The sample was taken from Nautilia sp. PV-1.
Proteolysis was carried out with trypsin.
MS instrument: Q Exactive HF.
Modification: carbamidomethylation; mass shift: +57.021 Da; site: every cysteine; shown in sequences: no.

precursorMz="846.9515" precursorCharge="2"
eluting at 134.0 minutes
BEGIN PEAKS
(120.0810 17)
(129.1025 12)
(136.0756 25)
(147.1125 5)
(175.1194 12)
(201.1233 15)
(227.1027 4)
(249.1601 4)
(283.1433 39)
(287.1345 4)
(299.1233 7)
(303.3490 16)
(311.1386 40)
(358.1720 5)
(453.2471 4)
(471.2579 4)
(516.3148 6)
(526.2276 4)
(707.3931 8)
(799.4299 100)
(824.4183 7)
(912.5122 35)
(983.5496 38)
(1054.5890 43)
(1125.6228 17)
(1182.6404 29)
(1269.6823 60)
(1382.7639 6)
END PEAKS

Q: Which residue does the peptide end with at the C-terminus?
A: Arginine, symbol R.

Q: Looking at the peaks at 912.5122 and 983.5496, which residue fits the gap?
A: Gap of 71.0374 observed, consistent with residue mass 71.0371 for alanine (A).

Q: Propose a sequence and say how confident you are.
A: FYISGAAALPGEVLER (almost certain)

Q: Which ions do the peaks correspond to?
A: Imm-F (120.0810); Imm-Y (136.0756); y1+ (175.1194); int. IS (201.1233); a2+ (283.1433); y2-NH3+ (287.1345); b2+ (311.1386); y4+ (516.3148); y7+ (799.4299); y8+ (912.5122); y9+ (983.5496); y10+ (1054.5890); y11+ (1125.6228); y12+ (1182.6404); y13+ (1269.6823); y14+ (1382.7639)

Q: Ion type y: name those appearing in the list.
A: y1, y4, y7, y8, y9, y10, y11, y12, y13 and y14.